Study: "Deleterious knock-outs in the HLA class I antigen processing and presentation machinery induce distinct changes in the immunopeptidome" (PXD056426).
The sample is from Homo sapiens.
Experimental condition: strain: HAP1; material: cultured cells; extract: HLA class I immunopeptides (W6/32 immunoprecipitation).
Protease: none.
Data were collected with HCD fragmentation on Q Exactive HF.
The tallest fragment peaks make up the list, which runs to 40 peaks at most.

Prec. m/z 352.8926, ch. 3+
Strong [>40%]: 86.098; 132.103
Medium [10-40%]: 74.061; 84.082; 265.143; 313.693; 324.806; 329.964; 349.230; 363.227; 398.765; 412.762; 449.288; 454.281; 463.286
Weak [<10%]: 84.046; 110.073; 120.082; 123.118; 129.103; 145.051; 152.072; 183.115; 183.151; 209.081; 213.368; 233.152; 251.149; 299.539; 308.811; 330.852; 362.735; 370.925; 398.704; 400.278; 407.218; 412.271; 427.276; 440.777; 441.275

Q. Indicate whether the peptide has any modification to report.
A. The answer is no.

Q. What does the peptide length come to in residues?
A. The peptide is 9 residues long.

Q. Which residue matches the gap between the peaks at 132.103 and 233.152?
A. Subtraction gives 101.049, which matches the residue mass of threonine (T) (101.048).

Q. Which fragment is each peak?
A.
- y1 +L, 132.103
- y2 +T, 233.152
- b5^2, 313.693
- b6^2 +V, 363.227
- b7^2 +V, 412.762
- b8^2 +T, 463.286
- b8-H2O^2, 454.281
- T immonium, 74.061
- E-H2O immonium, 84.046
- L/I immonium, 86.098

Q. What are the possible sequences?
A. RELARVVTL
Estimated confidence: 0.98